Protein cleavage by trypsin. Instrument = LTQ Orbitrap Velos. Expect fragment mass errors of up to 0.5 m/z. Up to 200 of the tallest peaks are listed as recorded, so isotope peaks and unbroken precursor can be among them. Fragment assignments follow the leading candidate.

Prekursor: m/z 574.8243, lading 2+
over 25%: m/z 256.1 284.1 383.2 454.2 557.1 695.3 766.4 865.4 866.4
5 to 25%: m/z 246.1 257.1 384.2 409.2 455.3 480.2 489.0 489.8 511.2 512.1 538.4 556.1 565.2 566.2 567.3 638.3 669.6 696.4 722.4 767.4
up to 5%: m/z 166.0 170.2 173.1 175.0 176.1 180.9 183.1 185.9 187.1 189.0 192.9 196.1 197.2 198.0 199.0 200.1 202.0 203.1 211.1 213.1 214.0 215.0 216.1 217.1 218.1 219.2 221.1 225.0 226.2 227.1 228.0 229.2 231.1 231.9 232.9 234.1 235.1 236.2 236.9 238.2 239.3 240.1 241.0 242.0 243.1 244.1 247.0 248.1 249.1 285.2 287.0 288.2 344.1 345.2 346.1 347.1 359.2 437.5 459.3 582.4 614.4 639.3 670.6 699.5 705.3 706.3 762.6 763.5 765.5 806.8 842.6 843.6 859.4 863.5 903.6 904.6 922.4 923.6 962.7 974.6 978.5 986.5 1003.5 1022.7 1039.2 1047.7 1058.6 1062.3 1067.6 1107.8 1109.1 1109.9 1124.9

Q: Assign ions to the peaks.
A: 175.0 -> y1 | 246.1 -> y2 | 409.2 -> y3 | 480.2 -> y4 | 567.3 -> y5 | 638.3 -> y6 | 695.3 -> y7 | 766.4 -> y8 | 865.4 -> y9 | 383.2 -> b3 | 454.2 -> b4 | 511.2 -> b5 | 582.4 -> b6 | 903.6 -> b9 | 974.6 -> b10 | 722.4 -> b8-H2O | 256.1 -> a2 | 284.1 -> b2 or y5^2 | 384.2 -> b3 isotope | 455.3 -> b4 isotope | 639.3 -> y6 isotope | 696.4 -> y7 isotope | 767.4 -> y8 isotope | 866.4 -> y9 isotope | 904.6 -> b9 isotope

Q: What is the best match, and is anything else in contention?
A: [+57.0215]-LIVAGASAYAR
Certainty: probable
Alternative assignments: nothing close

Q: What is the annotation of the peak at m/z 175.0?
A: m/z: 175.0 | Ion: y1 | Description: the last residue (R), charge 1+

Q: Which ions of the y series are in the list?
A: y1, y2, y3, y4, y5, y6, y7, y8 and y9.